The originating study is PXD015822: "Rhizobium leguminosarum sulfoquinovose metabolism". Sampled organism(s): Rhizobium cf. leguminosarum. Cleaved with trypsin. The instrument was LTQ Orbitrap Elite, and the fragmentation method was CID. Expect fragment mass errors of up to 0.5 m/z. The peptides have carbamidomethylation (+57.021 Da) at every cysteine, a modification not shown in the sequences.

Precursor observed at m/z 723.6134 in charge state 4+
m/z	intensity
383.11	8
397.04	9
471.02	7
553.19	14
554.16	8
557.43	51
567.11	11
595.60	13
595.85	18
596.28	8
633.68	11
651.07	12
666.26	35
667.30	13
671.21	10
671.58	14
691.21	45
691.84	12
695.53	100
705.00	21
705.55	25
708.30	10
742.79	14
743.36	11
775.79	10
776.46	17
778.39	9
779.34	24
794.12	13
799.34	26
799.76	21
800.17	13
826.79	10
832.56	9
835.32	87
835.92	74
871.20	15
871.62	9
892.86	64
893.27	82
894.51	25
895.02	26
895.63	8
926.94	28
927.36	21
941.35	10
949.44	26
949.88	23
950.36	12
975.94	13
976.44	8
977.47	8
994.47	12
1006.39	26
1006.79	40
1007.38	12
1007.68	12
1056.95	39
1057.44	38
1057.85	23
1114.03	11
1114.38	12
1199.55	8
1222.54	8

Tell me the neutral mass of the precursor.
In daltons, 2890.424, from (m/z − 1.00728) × 4.

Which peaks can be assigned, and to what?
{"778.39": "y7", "941.35": "y8 +Y", "471.02": "y8²⁺", "835.32": "y14²⁺", "557.43": "y14³⁺", "893.27": "y15²⁺ +D", "595.85": "y15³⁺", "949.44": "y16²⁺ +I", "1006.79": "y17²⁺ +N", "671.58": "y17³⁺", "1056.95": "y18²⁺ +T", "1114.03": "y19²⁺ +I", "926.94": "y25³⁺", "397.04": "b4", "666.26": "b7 +VAV", "779.34": "b8 +I", "994.47": "b10 +TN", "1222.54": "b12 +ID", "975.94": "b18²⁺", "667.30": "b7+i"}

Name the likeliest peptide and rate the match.
LPADVAVITNIDPEHLDHYGNFDAVR (confidence 99%)

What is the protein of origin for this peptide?
UDP-N-acetylmuramate--L-alanine ligase (murC, A0ABD7PUV0, Rhizobium leguminosarum), residues 173 to 198 (other genes whose proteins hold it: 1).

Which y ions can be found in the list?
y7, y8, y14, y15, y16, y17, y18, y19 and y25.

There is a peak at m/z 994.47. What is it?
Peak m/z 994.47 -> b10: the first 10 residues (LPADVAVITN), charge 1+.

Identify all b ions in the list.
b4, b7, b8, b10, b12 and b18.